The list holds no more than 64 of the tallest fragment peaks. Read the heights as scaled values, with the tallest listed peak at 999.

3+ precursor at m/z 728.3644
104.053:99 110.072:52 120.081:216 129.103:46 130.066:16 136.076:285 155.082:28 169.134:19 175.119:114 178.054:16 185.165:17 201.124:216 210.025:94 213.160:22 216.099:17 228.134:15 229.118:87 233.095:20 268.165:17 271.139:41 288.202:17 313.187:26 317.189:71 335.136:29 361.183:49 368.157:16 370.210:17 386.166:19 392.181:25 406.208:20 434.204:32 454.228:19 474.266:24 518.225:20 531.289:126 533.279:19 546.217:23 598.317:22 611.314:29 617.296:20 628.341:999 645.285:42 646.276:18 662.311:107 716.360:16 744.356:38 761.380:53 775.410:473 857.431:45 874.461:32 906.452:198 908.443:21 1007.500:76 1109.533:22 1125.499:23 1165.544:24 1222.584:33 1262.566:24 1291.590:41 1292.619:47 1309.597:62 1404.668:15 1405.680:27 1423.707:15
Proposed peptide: DLYGNVVLSGGTTMFPGIADR
Est. probability: 99%
Modifications: none | Molecular formula: C96H151N25O31S | Calculated mass: 2182.0729 Da | Precursor mass error: -0.7 ppm | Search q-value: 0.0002 | Order taken from the database: D1-L2, G4-V6, G10-T12, A19-D20
Interpreted peaks:
104.053 → immonium M
120.081 → immonium F
136.076 → immonium Y
155.082 → internal PG
175.119 → y1
185.165 → internal VL-CO
201.124 → a2
213.160 → internal VL
216.099 → internal GGT
229.118 → b2
233.095 → internal TM
268.165 → internal PGI
271.139 → internal GNV
313.187 → internal NVV
335.136 → internal YGN
361.183 → y3
370.210 → internal GNVV
392.181 → b3
434.204 → internal YGNV
454.228 → internal PGIAD
474.266 → y4
531.289 → y5
546.217 → b5-NH3
611.314 → y6-NH3
628.341 → y6
645.285 → b6-NH3
662.311 → b6
744.356 → b7-NH3
761.380 → b7
775.410 → y7
857.431 → b8-NH3
874.461 → b8
906.452 → y8
1007.500 → y9
1222.584 → y12
1405.680 → y14-NH3

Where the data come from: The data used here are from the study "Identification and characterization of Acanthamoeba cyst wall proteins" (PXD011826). organism=Acanthamoeba castellanii str. Neff. Recorded for this sample: strain: Neff; material: purified mature cyst walls. Peptides were produced with trypsin as the protease.